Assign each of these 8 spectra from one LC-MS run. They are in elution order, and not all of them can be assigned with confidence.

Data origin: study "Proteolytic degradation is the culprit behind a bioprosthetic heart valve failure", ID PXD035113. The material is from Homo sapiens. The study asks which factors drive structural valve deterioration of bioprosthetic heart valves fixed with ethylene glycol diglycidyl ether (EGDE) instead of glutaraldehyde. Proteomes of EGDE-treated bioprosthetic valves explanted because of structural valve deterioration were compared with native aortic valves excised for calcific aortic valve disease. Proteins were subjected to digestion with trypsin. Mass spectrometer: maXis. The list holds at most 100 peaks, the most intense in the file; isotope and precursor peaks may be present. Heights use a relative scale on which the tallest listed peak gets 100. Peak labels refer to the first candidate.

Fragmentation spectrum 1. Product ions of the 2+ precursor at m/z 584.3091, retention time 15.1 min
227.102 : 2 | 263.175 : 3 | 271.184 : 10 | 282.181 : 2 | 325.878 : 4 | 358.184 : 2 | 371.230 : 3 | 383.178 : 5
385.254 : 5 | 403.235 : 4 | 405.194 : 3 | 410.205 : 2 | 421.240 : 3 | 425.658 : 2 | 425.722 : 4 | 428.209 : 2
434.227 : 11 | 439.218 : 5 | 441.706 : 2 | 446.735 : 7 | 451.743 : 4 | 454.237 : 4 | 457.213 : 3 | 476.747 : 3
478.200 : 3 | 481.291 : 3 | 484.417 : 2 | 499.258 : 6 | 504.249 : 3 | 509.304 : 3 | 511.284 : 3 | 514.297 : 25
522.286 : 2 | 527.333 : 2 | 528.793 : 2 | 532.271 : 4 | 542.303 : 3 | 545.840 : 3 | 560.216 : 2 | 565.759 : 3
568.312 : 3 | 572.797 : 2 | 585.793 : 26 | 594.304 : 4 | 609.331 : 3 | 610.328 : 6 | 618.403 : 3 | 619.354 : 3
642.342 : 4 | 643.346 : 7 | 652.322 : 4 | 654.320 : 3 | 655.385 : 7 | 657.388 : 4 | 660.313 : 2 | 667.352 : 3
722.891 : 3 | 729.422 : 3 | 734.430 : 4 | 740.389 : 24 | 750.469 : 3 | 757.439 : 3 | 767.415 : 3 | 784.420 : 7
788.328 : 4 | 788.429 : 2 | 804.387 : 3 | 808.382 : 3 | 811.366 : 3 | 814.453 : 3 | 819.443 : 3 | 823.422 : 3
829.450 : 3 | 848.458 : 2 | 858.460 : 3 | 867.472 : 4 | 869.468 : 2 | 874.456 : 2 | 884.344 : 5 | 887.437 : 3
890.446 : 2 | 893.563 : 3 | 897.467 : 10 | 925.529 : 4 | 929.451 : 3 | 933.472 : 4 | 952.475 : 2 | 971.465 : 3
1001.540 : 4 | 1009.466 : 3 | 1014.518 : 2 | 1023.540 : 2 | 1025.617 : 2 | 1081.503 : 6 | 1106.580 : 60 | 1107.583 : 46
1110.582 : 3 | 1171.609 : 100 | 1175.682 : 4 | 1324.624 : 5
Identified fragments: none
Proposed peptides: no confident match

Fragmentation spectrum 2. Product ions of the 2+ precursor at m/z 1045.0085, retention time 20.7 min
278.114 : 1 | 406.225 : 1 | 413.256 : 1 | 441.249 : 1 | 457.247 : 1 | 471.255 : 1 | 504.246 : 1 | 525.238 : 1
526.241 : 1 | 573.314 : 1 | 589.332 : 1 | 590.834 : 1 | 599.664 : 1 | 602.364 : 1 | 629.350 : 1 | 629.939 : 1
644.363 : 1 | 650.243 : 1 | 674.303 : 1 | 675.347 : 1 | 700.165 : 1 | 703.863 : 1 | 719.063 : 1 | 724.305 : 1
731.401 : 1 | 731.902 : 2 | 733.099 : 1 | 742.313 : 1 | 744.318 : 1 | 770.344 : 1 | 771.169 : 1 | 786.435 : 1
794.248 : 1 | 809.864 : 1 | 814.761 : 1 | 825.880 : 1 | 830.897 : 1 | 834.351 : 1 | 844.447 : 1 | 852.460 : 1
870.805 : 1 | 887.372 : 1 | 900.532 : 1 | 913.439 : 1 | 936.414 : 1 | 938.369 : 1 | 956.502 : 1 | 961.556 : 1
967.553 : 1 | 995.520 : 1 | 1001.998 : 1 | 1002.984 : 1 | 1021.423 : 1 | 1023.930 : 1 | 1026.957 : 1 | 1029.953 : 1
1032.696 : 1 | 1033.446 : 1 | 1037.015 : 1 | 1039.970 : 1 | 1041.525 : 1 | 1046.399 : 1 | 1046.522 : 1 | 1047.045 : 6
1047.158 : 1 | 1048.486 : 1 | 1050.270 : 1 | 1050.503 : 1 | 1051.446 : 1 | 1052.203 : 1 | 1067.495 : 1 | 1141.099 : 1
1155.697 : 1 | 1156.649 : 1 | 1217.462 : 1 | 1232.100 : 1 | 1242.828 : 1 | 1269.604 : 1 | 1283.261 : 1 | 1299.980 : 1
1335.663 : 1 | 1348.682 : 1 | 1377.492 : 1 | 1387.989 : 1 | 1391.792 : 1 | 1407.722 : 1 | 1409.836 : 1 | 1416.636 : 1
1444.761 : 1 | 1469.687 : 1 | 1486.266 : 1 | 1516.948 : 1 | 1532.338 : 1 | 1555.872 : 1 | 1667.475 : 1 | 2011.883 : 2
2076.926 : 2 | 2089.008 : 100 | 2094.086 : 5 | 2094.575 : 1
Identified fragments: none
Proposed peptides: unassigned

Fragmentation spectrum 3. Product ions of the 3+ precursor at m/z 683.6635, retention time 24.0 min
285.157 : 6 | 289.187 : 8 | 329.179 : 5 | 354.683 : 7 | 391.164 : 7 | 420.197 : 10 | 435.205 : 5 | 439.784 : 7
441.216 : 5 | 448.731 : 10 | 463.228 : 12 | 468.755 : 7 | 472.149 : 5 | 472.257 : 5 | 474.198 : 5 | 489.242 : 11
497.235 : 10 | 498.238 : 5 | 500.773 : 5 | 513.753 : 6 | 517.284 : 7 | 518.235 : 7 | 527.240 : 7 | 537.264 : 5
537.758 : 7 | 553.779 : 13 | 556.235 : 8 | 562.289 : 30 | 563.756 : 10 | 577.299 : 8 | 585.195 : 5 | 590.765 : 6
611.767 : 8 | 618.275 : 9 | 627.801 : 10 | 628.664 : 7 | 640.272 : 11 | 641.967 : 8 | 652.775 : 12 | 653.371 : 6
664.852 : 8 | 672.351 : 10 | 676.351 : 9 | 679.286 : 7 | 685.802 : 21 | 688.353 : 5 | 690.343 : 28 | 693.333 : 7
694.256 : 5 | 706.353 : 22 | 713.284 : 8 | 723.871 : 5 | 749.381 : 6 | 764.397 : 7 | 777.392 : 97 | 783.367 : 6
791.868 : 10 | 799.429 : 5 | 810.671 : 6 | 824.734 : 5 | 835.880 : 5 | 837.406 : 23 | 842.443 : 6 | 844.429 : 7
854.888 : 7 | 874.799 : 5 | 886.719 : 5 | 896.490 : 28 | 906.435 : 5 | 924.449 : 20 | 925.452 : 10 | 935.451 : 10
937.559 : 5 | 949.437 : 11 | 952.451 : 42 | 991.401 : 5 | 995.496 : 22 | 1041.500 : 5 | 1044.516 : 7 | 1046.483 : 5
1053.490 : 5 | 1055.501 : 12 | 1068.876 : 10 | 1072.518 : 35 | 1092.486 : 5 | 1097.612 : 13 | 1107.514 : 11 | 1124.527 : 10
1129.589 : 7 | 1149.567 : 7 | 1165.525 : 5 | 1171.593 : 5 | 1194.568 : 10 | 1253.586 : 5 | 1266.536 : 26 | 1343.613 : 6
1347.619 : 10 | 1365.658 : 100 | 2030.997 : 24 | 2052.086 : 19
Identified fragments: none
Proposed peptides: not identified
A peptide near this m/z would explain some peaks: RLYGSEAFATDFQDSAAAK (3+), giving 289.19 -> y3, 690.34 -> y7, 706.35 -> b6, 777.39 -> b7, 837.41 -> y8, 995.50 -> b9, 1053.49 -> y10, 1124.53 -> y11

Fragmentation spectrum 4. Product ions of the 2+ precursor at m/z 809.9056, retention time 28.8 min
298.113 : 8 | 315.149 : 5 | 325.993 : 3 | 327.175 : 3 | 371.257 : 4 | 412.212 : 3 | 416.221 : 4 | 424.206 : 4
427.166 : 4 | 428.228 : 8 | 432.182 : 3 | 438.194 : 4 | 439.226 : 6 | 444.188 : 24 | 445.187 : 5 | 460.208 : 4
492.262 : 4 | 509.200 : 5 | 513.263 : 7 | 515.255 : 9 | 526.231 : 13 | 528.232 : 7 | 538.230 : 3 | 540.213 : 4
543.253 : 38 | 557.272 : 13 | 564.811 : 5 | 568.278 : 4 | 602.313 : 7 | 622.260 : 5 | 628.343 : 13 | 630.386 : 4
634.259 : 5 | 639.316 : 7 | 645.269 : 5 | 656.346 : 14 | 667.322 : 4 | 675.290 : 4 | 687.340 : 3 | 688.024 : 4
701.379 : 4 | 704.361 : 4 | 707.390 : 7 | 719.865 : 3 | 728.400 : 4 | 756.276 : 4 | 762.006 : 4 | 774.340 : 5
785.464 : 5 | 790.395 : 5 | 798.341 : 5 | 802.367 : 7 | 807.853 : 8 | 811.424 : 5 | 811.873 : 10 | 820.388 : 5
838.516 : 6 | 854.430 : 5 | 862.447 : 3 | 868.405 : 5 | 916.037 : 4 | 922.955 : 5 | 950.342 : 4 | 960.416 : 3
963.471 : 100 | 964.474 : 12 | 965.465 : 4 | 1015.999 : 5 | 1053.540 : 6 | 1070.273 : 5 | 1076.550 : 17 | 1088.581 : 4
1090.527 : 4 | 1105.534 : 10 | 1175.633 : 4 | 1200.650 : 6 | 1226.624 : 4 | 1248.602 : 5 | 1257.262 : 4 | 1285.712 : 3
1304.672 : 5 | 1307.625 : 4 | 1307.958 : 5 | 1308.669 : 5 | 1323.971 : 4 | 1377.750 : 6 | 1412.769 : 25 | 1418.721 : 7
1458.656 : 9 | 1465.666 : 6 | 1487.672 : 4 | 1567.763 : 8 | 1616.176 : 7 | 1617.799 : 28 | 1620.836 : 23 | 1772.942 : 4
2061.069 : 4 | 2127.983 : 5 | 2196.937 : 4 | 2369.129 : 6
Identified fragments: 602.31 -> y5, 963.47 -> y8, 1076.55 -> y9, 1175.63 -> y10, 1304.67 -> y11, 315.15 -> b2, 444.19 -> b3, 543.25 -> b4, 656.35 -> b5, 298.11 -> b2-NH3, 427.17 -> b3-NH3, 526.23 -> b4-NH3, 639.32 -> b5-NH3, 445.19 -> b3 isotope, 964.47 -> y8 isotope
Proposed peptides:
1. WQEVIPYTPAMQR, 90%

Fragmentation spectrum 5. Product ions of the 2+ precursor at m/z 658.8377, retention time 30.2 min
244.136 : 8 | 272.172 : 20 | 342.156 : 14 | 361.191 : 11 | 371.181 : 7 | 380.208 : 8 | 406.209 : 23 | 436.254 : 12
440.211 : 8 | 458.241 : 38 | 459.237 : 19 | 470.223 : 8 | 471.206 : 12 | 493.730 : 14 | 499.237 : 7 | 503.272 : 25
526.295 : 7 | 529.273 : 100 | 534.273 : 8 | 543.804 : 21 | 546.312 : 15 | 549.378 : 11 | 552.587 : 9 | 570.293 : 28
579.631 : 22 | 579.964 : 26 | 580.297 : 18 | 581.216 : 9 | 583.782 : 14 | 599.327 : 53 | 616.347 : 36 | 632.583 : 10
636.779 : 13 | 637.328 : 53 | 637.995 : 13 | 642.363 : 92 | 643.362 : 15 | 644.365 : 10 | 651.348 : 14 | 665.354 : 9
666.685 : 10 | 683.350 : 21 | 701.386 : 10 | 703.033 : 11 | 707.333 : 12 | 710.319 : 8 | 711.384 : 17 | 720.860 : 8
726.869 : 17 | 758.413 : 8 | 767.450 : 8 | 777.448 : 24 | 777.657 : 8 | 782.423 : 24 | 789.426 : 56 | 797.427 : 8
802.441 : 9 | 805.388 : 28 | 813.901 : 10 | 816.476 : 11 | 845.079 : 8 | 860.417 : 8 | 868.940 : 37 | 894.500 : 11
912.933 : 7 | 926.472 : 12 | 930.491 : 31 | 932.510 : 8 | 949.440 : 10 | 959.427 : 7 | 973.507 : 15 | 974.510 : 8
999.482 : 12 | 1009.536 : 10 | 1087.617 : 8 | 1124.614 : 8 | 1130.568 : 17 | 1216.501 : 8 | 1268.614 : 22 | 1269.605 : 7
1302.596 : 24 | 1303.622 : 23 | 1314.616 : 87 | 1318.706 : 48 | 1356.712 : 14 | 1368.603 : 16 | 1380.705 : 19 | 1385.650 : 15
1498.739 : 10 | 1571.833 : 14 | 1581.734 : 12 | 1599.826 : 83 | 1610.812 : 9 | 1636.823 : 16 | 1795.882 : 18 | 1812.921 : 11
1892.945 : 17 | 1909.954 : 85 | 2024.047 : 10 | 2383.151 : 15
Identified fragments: none
Proposed peptides: unidentified

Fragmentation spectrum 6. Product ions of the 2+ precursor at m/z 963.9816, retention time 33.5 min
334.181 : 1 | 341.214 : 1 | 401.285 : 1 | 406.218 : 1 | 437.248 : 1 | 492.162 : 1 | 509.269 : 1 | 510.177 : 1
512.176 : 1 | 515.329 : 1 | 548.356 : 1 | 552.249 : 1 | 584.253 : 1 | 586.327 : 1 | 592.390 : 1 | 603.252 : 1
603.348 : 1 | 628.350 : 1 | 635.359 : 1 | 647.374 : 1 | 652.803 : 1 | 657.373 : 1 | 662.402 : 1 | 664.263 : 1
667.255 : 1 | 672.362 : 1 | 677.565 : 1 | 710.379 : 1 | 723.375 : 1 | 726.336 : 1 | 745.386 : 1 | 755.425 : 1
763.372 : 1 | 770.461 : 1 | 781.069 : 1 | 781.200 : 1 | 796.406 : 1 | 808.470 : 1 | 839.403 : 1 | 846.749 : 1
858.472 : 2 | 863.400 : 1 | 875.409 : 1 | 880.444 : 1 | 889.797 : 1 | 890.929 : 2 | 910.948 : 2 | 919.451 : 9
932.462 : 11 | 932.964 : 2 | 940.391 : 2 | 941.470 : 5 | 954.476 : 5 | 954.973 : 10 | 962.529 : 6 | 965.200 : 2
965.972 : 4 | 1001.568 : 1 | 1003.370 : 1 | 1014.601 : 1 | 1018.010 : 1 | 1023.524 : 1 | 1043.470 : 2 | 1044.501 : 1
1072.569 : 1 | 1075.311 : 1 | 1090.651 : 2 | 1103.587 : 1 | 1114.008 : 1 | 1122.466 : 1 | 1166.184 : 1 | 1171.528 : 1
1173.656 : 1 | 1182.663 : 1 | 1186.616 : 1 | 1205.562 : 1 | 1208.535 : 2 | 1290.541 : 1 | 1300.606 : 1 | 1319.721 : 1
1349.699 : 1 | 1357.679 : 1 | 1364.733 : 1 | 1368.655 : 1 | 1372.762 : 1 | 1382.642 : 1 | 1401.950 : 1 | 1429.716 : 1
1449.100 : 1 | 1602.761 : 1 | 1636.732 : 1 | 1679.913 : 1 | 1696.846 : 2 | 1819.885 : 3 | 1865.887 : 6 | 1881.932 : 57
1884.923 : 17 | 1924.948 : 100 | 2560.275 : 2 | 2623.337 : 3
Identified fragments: none
Proposed peptides: none found

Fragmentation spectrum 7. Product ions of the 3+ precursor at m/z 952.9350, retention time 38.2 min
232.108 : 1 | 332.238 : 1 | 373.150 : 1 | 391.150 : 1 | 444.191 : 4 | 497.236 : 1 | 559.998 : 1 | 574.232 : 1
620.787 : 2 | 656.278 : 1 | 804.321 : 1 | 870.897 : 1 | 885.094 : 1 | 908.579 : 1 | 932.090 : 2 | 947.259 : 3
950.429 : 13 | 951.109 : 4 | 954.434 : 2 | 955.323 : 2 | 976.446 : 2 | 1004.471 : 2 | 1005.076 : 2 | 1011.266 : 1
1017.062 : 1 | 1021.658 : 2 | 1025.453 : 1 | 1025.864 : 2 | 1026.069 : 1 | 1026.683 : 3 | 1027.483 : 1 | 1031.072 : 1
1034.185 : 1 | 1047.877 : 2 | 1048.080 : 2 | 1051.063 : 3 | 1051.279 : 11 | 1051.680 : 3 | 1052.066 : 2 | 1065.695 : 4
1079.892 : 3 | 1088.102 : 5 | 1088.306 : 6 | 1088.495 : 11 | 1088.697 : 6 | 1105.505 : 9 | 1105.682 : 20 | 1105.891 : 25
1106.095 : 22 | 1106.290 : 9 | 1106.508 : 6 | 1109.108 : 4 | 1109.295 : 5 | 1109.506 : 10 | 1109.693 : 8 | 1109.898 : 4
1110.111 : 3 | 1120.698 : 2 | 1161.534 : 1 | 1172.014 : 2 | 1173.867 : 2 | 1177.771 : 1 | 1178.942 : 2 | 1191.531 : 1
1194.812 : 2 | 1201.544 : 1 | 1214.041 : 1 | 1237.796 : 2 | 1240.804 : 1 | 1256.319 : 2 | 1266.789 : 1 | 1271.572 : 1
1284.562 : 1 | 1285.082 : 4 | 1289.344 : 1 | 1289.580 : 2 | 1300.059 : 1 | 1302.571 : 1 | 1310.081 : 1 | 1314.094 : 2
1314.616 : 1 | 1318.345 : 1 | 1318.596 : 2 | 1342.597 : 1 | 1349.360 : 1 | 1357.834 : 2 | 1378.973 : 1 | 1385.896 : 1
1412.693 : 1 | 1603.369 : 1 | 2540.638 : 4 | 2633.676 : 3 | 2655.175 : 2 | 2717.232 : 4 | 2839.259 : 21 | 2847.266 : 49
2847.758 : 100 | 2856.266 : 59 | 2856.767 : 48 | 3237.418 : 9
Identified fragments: none
Proposed peptides: none found

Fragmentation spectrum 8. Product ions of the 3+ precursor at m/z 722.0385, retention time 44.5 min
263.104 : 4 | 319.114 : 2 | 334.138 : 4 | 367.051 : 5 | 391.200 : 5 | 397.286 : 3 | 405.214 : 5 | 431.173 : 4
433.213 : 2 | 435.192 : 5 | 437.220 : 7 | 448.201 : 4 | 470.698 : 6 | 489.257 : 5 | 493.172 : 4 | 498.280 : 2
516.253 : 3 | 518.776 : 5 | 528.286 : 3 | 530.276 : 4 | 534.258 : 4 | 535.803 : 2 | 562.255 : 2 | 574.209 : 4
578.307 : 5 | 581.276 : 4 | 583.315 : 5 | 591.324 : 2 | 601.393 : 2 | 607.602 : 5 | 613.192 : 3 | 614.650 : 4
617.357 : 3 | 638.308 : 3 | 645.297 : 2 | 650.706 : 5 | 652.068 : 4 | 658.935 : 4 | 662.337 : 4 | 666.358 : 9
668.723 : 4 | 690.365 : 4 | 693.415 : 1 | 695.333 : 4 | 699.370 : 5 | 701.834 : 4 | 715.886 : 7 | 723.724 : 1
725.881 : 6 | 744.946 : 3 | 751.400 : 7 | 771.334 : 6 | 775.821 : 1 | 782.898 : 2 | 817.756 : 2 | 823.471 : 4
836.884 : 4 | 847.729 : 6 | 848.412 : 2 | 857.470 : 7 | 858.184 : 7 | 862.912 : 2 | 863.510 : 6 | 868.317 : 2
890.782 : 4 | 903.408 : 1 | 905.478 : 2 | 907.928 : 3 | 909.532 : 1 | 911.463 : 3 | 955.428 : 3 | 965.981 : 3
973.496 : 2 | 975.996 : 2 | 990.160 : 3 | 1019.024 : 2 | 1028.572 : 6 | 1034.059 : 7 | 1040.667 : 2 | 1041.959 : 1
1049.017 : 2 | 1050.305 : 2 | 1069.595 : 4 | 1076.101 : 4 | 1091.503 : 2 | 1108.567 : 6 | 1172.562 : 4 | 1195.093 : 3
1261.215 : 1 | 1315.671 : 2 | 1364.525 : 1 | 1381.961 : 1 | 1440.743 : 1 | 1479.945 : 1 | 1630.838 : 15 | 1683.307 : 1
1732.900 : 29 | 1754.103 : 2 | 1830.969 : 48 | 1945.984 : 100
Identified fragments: 535.80 -> y8++, 666.36 -> y10++, 715.89 -> y11++, 751.40 -> y12++, 1630.84 -> y13, 1830.97 -> y15, 1945.98 -> y16, 973.50 -> y16++, 334.14 -> b3, 433.21 -> b4, 534.26 -> b5, 498.28 -> y4-NH3, 516.25 -> b5-H2O, 645.30 -> b6-H2O, 405.21 -> a4, 448.20 -> int(NFW)
Proposed peptides:
1. AFDVTEAVNFWQQLSRPR, 90%